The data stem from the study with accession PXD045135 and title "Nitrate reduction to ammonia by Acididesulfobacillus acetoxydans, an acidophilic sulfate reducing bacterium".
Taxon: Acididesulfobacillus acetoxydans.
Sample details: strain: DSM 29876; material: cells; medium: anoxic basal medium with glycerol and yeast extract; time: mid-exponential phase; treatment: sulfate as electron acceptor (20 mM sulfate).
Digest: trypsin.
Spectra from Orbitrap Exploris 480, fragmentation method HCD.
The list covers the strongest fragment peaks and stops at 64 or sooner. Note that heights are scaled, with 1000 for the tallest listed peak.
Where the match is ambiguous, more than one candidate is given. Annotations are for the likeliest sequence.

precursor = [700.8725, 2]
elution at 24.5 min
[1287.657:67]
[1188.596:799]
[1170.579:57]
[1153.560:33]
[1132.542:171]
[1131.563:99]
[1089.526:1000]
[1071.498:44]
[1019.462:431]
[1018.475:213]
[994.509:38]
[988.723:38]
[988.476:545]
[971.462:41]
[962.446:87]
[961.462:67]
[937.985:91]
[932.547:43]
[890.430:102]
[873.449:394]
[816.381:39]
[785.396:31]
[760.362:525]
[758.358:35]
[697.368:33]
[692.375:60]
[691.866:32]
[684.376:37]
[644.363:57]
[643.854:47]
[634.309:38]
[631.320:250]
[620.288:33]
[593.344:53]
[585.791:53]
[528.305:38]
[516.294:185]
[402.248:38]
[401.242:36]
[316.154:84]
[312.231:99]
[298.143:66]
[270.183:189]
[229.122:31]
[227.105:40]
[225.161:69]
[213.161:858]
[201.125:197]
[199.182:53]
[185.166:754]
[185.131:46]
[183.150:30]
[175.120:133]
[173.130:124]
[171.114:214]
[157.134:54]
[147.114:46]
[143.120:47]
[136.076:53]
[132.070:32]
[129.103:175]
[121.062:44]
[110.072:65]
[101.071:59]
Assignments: 173.130 -> int(VT-CO) | 175.120 -> y1 | 185.166 -> a2 | 201.125 -> int(VT) | 213.161 -> b2 | 229.122 -> int(DI) | 298.143 -> int(VTD-H2O) | 312.231 -> b3 | 316.154 -> int(VTD) | 402.248 -> y3 | 516.294 -> y4 | 528.305 -> b5 | 585.791 -> y10-H2O²⁺ | 631.320 -> y5 | 691.866 -> prec-H2O²⁺ | 760.362 -> y6 | 873.449 -> y7 | 988.476 -> y8 | 1089.526 -> y9 | 1170.579 -> y10-H2O | 1188.596 -> y10 | 1287.657 -> y11
Proposed peptides:
  LVVTDIEDNNLR, probable
Modified residues: none; Molecular formula: C59H101N17O22; Calculated monoisotopic mass: 1399.7307 Da; Bond coverage: 10 of 11; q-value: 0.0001
Likely also present: VAVLGAGNVAMDGAR [z=2] - 171.114 -> b2 | 270.183 -> b3 | 620.288 -> y6 | 961.462 -> y10 | 1018.475 -> y11 | 1131.563 -> y12